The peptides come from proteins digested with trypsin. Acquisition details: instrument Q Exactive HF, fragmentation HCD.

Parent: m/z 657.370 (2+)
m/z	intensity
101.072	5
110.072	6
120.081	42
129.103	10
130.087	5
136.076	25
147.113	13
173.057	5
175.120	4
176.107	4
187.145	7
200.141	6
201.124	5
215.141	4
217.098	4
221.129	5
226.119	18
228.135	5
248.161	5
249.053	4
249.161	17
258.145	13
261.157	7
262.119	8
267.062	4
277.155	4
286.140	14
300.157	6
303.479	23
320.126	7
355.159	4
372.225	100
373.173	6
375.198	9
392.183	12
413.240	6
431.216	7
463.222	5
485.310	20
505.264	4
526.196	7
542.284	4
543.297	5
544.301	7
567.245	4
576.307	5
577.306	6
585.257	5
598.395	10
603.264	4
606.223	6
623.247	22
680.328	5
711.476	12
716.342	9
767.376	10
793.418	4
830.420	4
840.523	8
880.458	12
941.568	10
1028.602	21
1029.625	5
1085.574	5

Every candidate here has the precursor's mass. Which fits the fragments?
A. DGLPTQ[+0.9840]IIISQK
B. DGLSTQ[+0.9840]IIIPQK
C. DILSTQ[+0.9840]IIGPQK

B = DGLSTQ[+0.9840]IIIPQK.

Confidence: 99%
Peak annotations:
101.07 Imm-Q
129.10 y1-H2O
130.09 y1-NH3
147.11 y1
173.06 b2
258.15 a3
286.14 b3
355.16 b4-H2O
372.23 y3
373.17 b4
431.22 internal-LSTQ[+0.9840]
485.31 y4
585.26 b6-H2O
598.40 y5
603.26 b6
711.48 y6
716.34 b7
840.52 y7
941.57 y8
1028.60 y9